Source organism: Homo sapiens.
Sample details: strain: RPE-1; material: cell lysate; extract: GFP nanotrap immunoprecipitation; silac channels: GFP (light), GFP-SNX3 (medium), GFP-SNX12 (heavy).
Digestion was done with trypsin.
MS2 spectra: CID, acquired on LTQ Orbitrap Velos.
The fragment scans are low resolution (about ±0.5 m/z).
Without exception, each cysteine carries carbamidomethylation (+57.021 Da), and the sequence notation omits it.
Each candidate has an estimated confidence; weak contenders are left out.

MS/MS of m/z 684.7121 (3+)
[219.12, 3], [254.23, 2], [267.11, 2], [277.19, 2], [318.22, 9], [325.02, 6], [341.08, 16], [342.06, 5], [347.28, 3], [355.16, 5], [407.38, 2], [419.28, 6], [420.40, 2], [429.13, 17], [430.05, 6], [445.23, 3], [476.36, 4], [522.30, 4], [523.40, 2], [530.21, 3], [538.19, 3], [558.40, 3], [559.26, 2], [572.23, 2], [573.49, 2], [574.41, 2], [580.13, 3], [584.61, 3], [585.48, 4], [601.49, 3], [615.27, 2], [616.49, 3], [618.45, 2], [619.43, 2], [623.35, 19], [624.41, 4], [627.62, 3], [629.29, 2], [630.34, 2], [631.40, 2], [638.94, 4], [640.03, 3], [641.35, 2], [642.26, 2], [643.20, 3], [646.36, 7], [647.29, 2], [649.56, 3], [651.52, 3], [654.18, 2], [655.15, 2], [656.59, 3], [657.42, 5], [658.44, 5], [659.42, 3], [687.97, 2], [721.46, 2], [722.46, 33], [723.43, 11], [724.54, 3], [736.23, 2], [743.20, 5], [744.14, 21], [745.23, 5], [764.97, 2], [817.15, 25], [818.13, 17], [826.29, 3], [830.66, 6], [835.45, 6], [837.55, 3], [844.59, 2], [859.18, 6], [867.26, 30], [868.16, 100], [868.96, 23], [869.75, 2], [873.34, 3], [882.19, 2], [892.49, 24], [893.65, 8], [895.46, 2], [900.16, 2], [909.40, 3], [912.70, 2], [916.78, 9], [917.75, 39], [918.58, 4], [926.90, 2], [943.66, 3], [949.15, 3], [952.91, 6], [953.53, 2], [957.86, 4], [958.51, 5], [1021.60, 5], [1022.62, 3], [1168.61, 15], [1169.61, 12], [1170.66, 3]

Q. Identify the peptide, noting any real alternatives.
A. M[Oxidation]AVTFIGNSTAIQELFK[Label:2H(4)]R[Label:13C(6)] [0.99]

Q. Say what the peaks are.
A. 219.12 is b2, 318.22 is b3, 419.28 is b4, 420.40 is b4+i, 573.49 is y4, 736.23 is b7, 744.14 is y13^2, 830.66 is y6, 868.16 is y15^2, 917.75 is y16^2, 943.66 is y7

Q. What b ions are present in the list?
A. b2, b3, b4 and b7.